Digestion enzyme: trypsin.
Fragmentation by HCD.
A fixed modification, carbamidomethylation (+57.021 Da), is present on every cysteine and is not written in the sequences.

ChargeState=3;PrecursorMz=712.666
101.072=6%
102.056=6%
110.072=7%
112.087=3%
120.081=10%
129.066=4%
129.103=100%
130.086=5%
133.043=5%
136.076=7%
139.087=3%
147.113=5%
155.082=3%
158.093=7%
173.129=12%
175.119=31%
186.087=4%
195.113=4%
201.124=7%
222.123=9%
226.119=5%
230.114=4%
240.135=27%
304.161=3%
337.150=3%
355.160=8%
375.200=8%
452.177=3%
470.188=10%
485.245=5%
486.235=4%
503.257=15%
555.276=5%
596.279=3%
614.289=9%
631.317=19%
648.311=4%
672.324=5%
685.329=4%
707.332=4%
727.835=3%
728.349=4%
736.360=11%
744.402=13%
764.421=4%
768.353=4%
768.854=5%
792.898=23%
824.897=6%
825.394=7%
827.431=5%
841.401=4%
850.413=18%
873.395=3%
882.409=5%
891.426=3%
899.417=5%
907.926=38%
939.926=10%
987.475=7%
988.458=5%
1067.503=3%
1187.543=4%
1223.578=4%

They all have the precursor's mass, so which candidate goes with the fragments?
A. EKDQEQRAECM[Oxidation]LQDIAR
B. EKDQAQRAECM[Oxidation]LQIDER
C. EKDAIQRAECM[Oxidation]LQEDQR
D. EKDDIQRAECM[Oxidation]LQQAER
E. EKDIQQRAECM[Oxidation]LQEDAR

It is D, EKDDIQRAECM[Oxidation]LQQAER. Matching the b and y ions to the spectrum gives 3 for A, 4 for B, 3 for C, 11 for D and 3 for E.

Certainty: confident
Matched peaks:
m/z 175.119: y1
m/z 304.161: y2
m/z 375.200: y3
m/z 503.257: y4
m/z 631.317: y5
m/z 744.402: y6
m/z 891.426: y7
m/z 768.353: y12++
m/z 824.897: y13++
m/z 882.409: y14++
m/z 939.926: y15++
m/z 158.093: y1-NH3
m/z 485.245: y4-H2O
m/z 486.235: y4-NH3
m/z 614.289: y5-NH3
m/z 827.431: y7-CH4SO
m/z 1187.543: y10-CH4SO
m/z 736.360: y12-CH4SO++
m/z 792.898: y13-CH4SO++
m/z 850.413: y14-CH4SO++
m/z 873.395: y14-H2O++
m/z 240.135: b2-H2O
m/z 355.160: b3-H2O
m/z 470.188: b4-H2O
m/z 1067.503: b9-H2O
m/z 907.926: b15-H2O++
m/z 102.056: a1
m/z 101.072: immonium Q
m/z 112.087: immonium R-NH3
m/z 133.043: immonium C(cam)
m/z 768.854: y12++ 13C
m/z 825.394: y13++ 13C